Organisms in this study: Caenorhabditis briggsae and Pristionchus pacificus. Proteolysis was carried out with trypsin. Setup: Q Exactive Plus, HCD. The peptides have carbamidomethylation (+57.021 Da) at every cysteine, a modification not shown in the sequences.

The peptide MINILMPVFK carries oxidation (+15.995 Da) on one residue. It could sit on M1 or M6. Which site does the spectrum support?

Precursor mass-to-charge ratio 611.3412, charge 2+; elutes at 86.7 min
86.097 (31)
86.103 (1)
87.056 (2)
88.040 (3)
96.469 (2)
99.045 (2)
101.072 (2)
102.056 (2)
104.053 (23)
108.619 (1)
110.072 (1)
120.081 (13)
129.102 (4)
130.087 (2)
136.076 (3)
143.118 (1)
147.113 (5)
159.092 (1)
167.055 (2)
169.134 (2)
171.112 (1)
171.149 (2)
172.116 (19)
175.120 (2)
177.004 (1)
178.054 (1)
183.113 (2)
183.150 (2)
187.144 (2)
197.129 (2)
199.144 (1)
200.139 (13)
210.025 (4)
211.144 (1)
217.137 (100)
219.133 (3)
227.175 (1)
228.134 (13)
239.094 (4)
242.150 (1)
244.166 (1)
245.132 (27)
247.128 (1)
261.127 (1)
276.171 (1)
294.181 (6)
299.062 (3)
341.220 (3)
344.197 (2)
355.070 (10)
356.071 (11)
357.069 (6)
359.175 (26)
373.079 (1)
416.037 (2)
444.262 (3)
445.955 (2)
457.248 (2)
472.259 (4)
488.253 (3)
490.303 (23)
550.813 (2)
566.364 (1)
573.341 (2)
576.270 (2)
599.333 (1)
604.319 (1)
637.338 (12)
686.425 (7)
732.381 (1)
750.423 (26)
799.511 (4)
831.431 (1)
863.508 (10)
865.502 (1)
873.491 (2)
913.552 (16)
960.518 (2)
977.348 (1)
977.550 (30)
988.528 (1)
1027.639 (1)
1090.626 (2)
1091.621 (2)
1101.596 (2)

The modified residue is M6: MINILM[Oxidation]PVFK. With the modification on M6 there is a fit to b(2) at 245.132, b(3) at 359.175 and y(8) at 977.550; with it on M1 there is not.

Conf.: very strong
Assignments:
mz,ion
147.113,y(1)
294.181,y(2)
490.303,y(4)
637.338,y(5)
750.423,y(6)
863.508,y(7)
977.550,y(8)
1090.626,y(9)
245.132,b(2)
359.175,b(3)
472.259,b(4)
732.381,b(6)
129.102,y(1)-H2O
130.087,y(1)-NH3
276.171,y(2)-H2O
573.341,y(5)-CH4SO
686.425,y(6)-CH4SO
799.511,y(7)-CH4SO
913.552,y(8)-CH4SO
960.518,y(8)-NH3
217.137,a(2)
444.262,a(4)
169.134,internal PV-CO
197.129,internal PV
200.139,internal IN-CO
227.175,internal IL
228.134,internal IN
261.127,internal LM[Oxidation]
341.220,internal INI
344.197,internal PVF
457.248,internal LM[Oxidation]PV
488.253,internal NILM[Oxidation]
86.097,imm L/I
87.056,imm N
104.053,imm M
120.081,imm F
1091.621,y(9) iso1